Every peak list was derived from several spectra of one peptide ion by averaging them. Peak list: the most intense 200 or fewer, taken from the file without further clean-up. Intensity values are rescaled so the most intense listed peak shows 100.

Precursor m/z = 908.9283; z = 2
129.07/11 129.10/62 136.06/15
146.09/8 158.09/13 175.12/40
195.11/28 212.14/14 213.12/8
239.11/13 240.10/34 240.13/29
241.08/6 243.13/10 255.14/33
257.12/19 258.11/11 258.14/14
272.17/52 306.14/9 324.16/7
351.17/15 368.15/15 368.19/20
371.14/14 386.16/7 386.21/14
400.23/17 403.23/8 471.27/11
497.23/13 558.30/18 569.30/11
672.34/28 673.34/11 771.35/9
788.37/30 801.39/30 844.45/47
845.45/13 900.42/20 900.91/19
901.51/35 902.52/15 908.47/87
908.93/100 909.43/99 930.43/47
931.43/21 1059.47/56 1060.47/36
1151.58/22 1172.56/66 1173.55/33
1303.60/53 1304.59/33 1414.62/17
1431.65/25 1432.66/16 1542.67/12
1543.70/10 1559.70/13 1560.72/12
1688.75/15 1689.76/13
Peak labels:
175.12  y1
272.17  y2
400.23  y3
471.27  y4
558.30  y5
672.34  y6
801.39  y7
930.43  y8
1059.47  y9
1172.56  y10
1303.60  y11
1431.65  y12
1559.70  y13
1688.75  y14
258.14  b2
386.21  b3
158.09  y1-NH3
255.14  y2-NH3
1414.62  y12-NH3
1542.67  y13-NH3
771.35  y13-H2O^2
240.13  b2-H2O
368.19  b3-H2O
497.23  b4-NH3
900.42  precursor-NH3^2
908.93  precursor^2
240.10  internal EQ-H2O
243.13  internal LE
257.12  internal QQ
258.11  internal EQ
368.15  internal EQQ-H2O
386.16  internal EQQ
673.34  y6+i
900.91  precursor-NH3^2+i
909.43  precursor^2+i
931.43  y8+i
1060.47  y9+i
1173.55  y10+i
1304.59  y11+i
1432.66  y12+i
1543.70  y13-NH3+i
1560.72  y13+i
1689.76  y14+i
Peptide: KEQQMLEEENSAQPR [99%]
Modifications: none
Molecular formula: C73H121N23O29S
Monoisotopic mass: 1815.8421 Da
Share of listed intensity explained: 71%
Bond coverage: 14 of 14
Residues whose order the peaks leave open: none

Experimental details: Source species: Escherichia coli. The technique used to fragment the peptides was HCD.